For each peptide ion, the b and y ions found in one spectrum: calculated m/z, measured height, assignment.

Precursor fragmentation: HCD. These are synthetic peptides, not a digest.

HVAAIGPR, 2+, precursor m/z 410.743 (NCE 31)
175.12 15 y1
237.13 47 b2
272.17 6 y2
379.21 9 b4
442.28 6 y4
492.29 1 b5
513.31 5 y5
549.31 3 b6
584.35 100 y6
683.42 42 y7

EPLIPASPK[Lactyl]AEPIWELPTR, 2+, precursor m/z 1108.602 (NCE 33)
175.12 94 y1
227.10 24 b2
340.19 100 b3
373.22 51 y3
453.27 35 b4
486.30 37 y4
615.35 16 y5
1011.56 72 y8
1211.64 36 y10
1508.81 23 y12
1763.93 24 y15

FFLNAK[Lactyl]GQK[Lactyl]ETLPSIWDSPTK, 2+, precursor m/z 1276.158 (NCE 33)
147.11 7 y1
295.14 22 b2
345.21 24 y3
432.25 32 y4
547.27 19 y5
593.31 13 b5
733.35 40 y6
846.44 9 y7
933.47 7 y8
1030.52 100 y9
1143.60 15 y10
1244.65 19 y11
1373.69 18 y12
1758.89 13 y15

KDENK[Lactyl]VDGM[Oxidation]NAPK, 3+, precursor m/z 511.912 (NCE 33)
147.11 8 y1
244.13 7 b2
244.17 52 y2
315.20 10 y3
317.15 2 y6(2+)
344.17 52 b5(2+)
373.17 9 b3
374.67 3 y7(2+)
429.25 9 y4
487.21 18 b4
576.28 4 y5
633.30 28 y6
687.33 56 b5
748.33 100 y7
786.40 7 b6
847.40 13 y8

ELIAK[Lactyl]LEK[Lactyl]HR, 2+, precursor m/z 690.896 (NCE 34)
175.12 58 y1
243.13 67 b2
312.18 19 y2
356.22 14 b3
477.77 17 y6(2+)
512.29 24 y3
513.29 17 y7(2+)
569.83 15 y8(2+)
627.37 7 b5
641.34 39 y4
754.42 74 y5
954.54 48 y6
1025.57 100 y7
1138.66 23 y8

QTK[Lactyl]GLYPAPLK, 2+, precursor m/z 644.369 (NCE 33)
147.11 25 y1
230.11 8 b2
260.20 9 y2
357.25 100 y3
428.29 10 y4
430.23 3 b3
525.34 76 y5
529.82 4 y9(2+)
571.32 7 b10(2+)
600.34 3 b5
688.40 99 y6
801.49 25 y7
858.51 59 y8
931.49 3 b8
1028.54 4 b9
1058.62 23 y9
1141.63 3 b10
1159.67 7 y10

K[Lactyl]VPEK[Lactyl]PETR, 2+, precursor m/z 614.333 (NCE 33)
175.12 5 y1
276.17 6 y2
300.19 7 b2
464.74 40 y7(2+)
502.26 13 y4
514.27 1 y8(2+)
702.38 14 y5
831.42 6 y6
928.47 100 y7
1027.54 1 y8